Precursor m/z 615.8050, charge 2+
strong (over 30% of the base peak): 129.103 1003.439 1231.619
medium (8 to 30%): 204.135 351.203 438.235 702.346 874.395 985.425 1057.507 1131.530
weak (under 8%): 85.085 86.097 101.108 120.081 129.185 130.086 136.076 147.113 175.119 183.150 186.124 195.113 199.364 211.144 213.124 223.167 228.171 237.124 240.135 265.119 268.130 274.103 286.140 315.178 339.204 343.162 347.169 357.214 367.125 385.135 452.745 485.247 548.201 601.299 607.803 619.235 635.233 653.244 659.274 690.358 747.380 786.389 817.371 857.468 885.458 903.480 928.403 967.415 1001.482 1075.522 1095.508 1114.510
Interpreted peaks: y1 +K 147.113; y2 +G 204.135; y3 +F 351.203; y4 +S 438.235; y5 +Y 601.299; y6 +T 702.346; y7 +D 817.371; y8 +G 874.395; y9 +E 1003.439; y10 +K 1131.530; b2 +VK 228.171; b3 +E 357.214; y1-H2O 129.103; y1-NH3 130.086; y2-H2O 186.124; y6-NH3++ 343.162; y9-H2O 985.425; y10-NH3 1114.510; b2-NH3 211.144; b3-H2O 339.204; int. TY-CO 237.124; int. TY 265.119; int. GDT 274.103; imm. K 101.108; imm. F 120.081; imm. Y 136.076
First choice: VKEGDTYSFGK
Estimated confidence: 99%
Close rivals: none in contention
Modifications: none
Monoisotopic mass: 1229.5928 Da
Precursor mass error: +2.1 ppm
Share of listed intensity explained: 64%
Cleavages seen: 10 of 10
Neutral mass: 1229.595 Da

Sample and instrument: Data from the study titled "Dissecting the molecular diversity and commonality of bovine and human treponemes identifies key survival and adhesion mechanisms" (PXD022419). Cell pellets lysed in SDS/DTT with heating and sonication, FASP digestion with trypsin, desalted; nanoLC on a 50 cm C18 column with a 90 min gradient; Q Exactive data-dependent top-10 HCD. Recorded for this sample: organism: Treponema phagedenis; material: cell pellet. Protease for the digest: trypsin. The data come from Q Exactive.